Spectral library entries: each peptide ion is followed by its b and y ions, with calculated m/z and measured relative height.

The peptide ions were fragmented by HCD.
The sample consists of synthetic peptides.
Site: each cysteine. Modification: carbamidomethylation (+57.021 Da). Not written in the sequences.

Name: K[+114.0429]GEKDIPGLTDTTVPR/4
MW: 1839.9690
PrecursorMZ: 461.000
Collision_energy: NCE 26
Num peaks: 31
136.589 4 y2^2+
175.119 8 y1
186.124 3 y3^2+
236.648 3 y4^2+
272.172 100 y2
287.171 6 y5^2+
300.167 1 b2
336.669 7 b5^2+
371.240 56 y3
393.211 17 b6^2+
395.209 2 y7^2+
429.209 5 b3
441.738 8 b7^2+
457.237 2 b12^3+
470.248 59 b8^2+
472.288 79 y4
526.790 50 b9^2+
528.788 4 y10^2+
557.304 2 b4
573.336 44 y5
577.314 18 b10^2+
634.828 30 b11^2+
672.331 18 b5
685.352 14 b12^2+
688.362 40 y6
735.875 4 b13^2+
785.415 54 b6
789.410 12 y7
882.468 2 b7
939.489 15 b8
1052.573 10 b9

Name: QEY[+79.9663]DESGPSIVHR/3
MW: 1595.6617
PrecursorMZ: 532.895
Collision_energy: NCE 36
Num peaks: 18
156.593 3 y2^2+
175.119 63 y1
206.127 2 y3^2+
258.108 3 b2
312.178 33 y2
354.711 39 y6^2+
383.222 10 y7^2+
411.246 77 y3
426.738 2 y8^2+
501.138 2 b3
524.330 48 y4
611.362 100 y5
616.165 10 b4
708.415 41 y6
745.208 4 b5
765.437 22 y7
852.469 10 y8
889.261 2 b7

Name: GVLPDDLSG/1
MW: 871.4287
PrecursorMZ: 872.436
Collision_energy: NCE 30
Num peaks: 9
157.097 4 b2
163.071 2 y2
270.181 10 b3
391.182 3 y4
597.288 14 b6
603.262 100 y6
710.372 7 b7
716.346 23 y7
797.404 3 b8

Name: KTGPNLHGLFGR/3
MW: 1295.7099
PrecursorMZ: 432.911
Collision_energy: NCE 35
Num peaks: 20
175.119 10 y1
230.150 1 b2
232.140 7 y2
343.690 24 y6^2+
374.709 2 b7^2+
379.209 16 y3
400.232 5 y7^2+
403.219 3 b8^2+
457.254 5 y8^2+
492.293 12 y4
498.267 5 b5
505.780 25 y9^2+
534.291 29 y10^2+
549.314 100 y5
584.815 19 y11^2+
611.351 6 b6
686.373 62 y6
799.457 15 y7
913.500 11 y8
1010.553 2 y9

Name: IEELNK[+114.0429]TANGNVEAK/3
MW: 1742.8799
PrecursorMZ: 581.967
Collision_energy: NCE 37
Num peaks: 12
147.113 72 y1
218.150 59 y2
243.134 84 b2
347.193 36 y3
372.177 50 b3
446.261 19 y4
564.288 19 b9^2+
617.325 62 y6
731.368 55 y7
802.405 73 y8
903.453 100 y9
1145.591 16 y10

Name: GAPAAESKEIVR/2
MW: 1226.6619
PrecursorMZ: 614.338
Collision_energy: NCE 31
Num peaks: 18
129.066 1 b2
175.119 6 y1
226.119 5 b3
274.187 1 y2
297.156 4 b4
368.193 4 b5
387.271 2 y3
466.264 7 y8^2+
501.783 5 y9^2+
516.314 3 y4
550.309 100 y10^2+
585.828 2 y11^2+
644.409 3 y5
731.441 8 y6
860.484 12 y7
931.521 13 y8
1002.558 8 y9
1099.611 3 y10

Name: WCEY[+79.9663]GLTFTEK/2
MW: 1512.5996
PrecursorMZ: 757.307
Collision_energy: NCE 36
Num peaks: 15
147.113 77 y1
276.155 34 y2
347.117 30 b2
377.203 98 y3
476.160 3 b3
524.271 90 y4
625.319 100 y5
664.267 5 y10^2+
738.403 16 y6
776.211 5 b5
795.425 70 y7
889.295 11 b6
1038.454 52 y8
1167.497 26 y9
1327.528 17 y10

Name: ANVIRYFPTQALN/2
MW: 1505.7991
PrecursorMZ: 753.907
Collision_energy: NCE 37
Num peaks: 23
133.061 66 y1
186.087 60 b2
246.145 31 y2
285.156 32 b3
317.182 3 y3
359.206 2 b6^2+
432.740 7 b7^2+
445.241 2 y4
481.266 6 b8^2+
531.790 5 b9^2+
554.341 34 b5
595.819 3 b10^2+
631.338 8 b11^2+
643.341 5 y6
717.404 26 b6
864.473 100 b7
961.525 2 b8
1062.573 22 b9
1109.574 3 y9
1190.632 20 b10
1222.658 2 y10
1261.669 20 b11
1374.753 1 b12

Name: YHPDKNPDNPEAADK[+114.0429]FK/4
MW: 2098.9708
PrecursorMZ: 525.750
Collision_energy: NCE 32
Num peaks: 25
147.113 8 y1
294.181 18 y2
301.130 100 b2
361.695 3 y5^2+
397.214 1 y6^2+
484.217 7 b8^2+
510.261 10 y8^2+
513.209 1 b4
536.319 20 y3
541.239 56 b9^2+
589.765 9 b10^2+
641.304 2 b5
651.346 41 y4
654.286 14 b11^2+
673.323 1 y11^2+
689.805 7 b12^2+
722.383 35 y5
725.323 1 b13^2+
755.347 2 b6
793.420 38 y6
852.400 2 b7
922.463 5 y7
967.427 2 b8
1019.516 5 y8
1081.470 3 b9

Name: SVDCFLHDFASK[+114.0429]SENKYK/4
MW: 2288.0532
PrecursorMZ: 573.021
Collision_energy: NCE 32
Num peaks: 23
147.113 31 y1
187.108 62 b2
302.135 6 b3
310.176 33 y2
438.271 11 y3
505.767 13 y7^2+
523.255 8 y12^3+
549.283 26 y8^2+
552.314 22 y4
584.801 13 y9^2+
658.336 19 y10^2+
663.316 26 y15^3+
681.357 19 y5
701.658 100 y16^3+
715.849 20 y11^2+
768.389 86 y6
784.379 83 y12^2+
840.921 37 y13^2+
914.455 45 y14^2+
1010.527 10 y7
1097.559 17 y8
1168.596 9 y9
1315.664 8 y10

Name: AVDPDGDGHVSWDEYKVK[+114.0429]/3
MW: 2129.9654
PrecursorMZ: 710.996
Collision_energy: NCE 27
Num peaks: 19
171.113 35 b2
261.156 19 y1
286.140 30 b3
360.224 15 y2
488.319 12 y3
541.269 3 y7^2+
651.382 10 y4
702.849 8 y10^2+
731.360 8 y11^2+
780.425 11 y5
788.873 3 y12^2+
817.384 23 y13^2+
874.897 20 y14^2+
895.452 13 y6
923.424 100 y15^2+
980.937 66 y16^2+
1081.531 8 y7
1168.563 20 y8
1267.632 5 y9

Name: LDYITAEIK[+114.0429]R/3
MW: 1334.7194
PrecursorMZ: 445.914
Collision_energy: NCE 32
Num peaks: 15
175.119 17 y1
229.118 22 b2
265.674 2 y3^2+
365.714 2 y5^2+
392.182 24 b3
416.238 2 y6^2+
417.257 36 y2
472.780 2 y7^2+
505.266 2 b4
530.341 47 y3
606.313 2 b5
659.383 52 y4
730.421 51 y5
831.468 100 y6
944.552 13 y7

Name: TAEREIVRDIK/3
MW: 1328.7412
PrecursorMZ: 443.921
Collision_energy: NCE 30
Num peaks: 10
147.113 12 y1
173.092 3 b2
260.197 24 y2
478.270 3 b8^2+
535.783 100 b9^2+
579.336 8 y9^2+
587.278 2 b5
592.325 4 b10^2+
614.854 10 y10^2+
630.393 1 y5

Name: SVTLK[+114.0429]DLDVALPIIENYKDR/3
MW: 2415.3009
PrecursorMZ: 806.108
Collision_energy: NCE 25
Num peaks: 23
175.119 8 y1
187.108 13 b2
288.155 17 b3
543.295 12 b9^2+
574.309 88 y9^2+
578.814 9 b10^2+
630.851 14 y10^2+
643.377 17 b5
666.370 10 y11^2+
695.347 9 y5
773.417 8 y13^2+
824.390 14 y6
829.959 17 y14^2+
871.488 10 b7
887.473 63 y15^2+
937.474 12 y7
986.515 9 b8
1008.542 69 y16^2+
1065.084 23 y17^2+
1115.608 36 y18^2+
1147.611 100 y9
1156.621 27 b10
1269.705 28 b11